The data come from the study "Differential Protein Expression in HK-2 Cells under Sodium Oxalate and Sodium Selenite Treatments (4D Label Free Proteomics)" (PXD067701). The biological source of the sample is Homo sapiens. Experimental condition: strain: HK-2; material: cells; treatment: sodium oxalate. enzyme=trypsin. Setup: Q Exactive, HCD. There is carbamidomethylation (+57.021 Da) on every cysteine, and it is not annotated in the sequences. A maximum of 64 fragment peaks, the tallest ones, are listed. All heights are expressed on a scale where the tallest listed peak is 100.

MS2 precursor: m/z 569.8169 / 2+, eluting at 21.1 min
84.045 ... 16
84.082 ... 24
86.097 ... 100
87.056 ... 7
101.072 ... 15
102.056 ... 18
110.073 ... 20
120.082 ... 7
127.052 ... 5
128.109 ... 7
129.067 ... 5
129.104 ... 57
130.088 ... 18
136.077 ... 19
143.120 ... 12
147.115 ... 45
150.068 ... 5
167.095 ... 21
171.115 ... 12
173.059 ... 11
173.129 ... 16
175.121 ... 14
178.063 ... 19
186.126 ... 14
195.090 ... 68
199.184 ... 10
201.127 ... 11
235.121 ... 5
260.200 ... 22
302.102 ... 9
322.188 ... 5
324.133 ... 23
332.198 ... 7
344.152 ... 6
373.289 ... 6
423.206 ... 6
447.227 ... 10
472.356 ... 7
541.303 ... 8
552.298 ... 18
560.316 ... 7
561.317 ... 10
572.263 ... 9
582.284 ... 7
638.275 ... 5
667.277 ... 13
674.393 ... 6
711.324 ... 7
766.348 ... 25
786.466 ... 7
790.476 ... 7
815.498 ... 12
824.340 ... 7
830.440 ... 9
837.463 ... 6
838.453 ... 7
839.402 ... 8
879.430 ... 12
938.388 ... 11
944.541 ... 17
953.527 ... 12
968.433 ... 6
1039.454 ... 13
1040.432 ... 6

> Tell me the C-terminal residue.
Lysine, written K.

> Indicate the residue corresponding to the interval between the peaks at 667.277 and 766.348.
With a residue mass of 99.068, valine (V) matches the gap of 99.071.

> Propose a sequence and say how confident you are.
GHEVEDVIIK
ID confidence: 99%

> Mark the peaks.
imm L/I 86.097; b2 195.090; y1-H2O 129.104; y1 147.115; b7 766.348; imm K-NH3 84.082; b3 324.133; y2 260.200; a2 167.095; imm H 110.073; y1-NH3 130.088; imm E 102.056; y8 944.541; imm E-H2O 84.045; b6 667.277; y7 815.498; b8 879.430; y9(2+) 541.303; y4 472.356; b4 423.206; internal-VED 344.152; y3 373.289

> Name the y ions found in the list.
y1, y2, y3, y4, y7, y8 and y9.

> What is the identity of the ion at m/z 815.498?
Peak m/z 815.498 -> y7: the last 7 residues (VEDVIIK), charge 1+.